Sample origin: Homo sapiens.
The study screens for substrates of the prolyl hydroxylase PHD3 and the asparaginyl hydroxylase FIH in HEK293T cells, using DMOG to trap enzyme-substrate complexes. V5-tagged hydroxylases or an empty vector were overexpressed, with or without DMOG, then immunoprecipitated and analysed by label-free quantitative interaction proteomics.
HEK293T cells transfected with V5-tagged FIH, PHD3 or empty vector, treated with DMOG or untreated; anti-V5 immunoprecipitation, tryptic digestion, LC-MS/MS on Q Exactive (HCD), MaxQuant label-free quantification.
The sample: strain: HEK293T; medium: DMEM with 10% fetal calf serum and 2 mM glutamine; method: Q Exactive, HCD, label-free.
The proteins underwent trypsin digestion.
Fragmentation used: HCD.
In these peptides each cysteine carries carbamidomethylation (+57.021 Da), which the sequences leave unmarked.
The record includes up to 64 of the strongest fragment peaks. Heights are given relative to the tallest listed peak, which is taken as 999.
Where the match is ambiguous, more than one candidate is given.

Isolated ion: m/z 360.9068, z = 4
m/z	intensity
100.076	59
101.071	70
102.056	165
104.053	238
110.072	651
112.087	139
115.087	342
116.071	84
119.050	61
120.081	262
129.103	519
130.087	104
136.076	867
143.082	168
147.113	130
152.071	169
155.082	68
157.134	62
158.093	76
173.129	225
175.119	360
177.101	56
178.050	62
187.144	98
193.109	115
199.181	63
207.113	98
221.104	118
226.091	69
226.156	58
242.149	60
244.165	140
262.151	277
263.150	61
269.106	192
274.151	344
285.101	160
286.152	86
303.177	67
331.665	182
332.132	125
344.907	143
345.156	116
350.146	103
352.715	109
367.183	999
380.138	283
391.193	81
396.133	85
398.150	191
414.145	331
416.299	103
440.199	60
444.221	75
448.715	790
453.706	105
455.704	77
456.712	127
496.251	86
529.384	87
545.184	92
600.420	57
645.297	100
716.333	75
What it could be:
1) HMEM[Oxidation]YADRESR [0.70]
2) HM[Oxidation]EMYADRESR [0.25]
The site of the modification is ambiguous.
Protein's organism: Homo sapiens | Precursor neutral mass: 1439.598 Da
Matched peaks (top candidate):
imm(E): 102.056
imm(M): 104.053
imm(H): 110.072
imm(R-NH3): 112.087
imm(Y): 136.076
y1-NH3+: 158.093
y1+: 175.119
y2+: 262.151
b2+: 269.106
y4++: 274.151
int(RE): 286.152
y5++: 331.665
parent-CH4SO++++: 344.907
parent-CH4SO++++ iso1: 345.156
y6++: 367.183
b3-H2O+: 380.138
y3+: 391.193
b3+: 398.150
y7-NH3++: 440.199
y7++: 448.715
b4+: 545.184
y5-NH3+: 645.297
y6-NH3+: 716.333